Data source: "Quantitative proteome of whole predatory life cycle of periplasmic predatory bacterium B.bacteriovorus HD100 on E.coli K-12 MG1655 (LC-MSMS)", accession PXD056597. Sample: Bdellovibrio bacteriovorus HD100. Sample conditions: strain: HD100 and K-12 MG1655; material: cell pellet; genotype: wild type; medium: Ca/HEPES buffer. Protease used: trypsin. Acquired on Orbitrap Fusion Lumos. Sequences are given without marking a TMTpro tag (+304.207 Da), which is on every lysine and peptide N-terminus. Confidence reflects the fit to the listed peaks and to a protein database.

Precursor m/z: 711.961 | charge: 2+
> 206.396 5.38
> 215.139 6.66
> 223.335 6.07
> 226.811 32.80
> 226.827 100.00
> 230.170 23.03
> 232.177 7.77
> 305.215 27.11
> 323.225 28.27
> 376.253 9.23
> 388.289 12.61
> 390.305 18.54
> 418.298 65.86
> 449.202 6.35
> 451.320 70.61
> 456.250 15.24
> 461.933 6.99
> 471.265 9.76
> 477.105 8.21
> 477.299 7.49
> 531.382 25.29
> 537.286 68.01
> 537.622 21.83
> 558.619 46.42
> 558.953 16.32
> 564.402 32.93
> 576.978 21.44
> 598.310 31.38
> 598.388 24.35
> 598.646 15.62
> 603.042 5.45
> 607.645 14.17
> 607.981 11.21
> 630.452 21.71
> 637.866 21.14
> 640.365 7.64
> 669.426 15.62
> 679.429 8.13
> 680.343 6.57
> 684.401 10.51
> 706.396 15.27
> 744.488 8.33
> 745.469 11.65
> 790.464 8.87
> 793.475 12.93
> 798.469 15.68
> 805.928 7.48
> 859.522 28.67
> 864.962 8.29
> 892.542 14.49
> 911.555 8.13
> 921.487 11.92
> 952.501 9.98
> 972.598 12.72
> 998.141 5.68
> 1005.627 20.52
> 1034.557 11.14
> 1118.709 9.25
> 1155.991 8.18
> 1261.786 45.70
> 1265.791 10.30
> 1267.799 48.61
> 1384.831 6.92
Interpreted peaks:
| m/z | ion |
|---|---|
| 305.215 | cleaved tag |
| 390.305 | a1 |
| 418.298 | b1 |
| 451.320 | y1 |
| 531.382 | b2 |
| 564.402 | y2 |
| 630.452 | b3 |
| 679.429 | y3 |
| 744.488 | b4 |
| 793.475 | y4 |
| 859.522 | b5 |
| 892.542 | y5 |
| 972.598 | b6 |
| 1005.627 | y6 |
Possible sequences:
#1 LLVNDLK (0.99)
Chemical formula: C53[13C]14H117N11[15N]4O17
Explained intensity: 30%
Bond coverage: 6 of 6
Protein match: Iron-containing redox enzyme family protein (Bd2464, Q6MKD5)
Position in protein: 82-88
Protein's organism: Bdellovibrio bacteriovorus
Order not fixed by the main ion series: none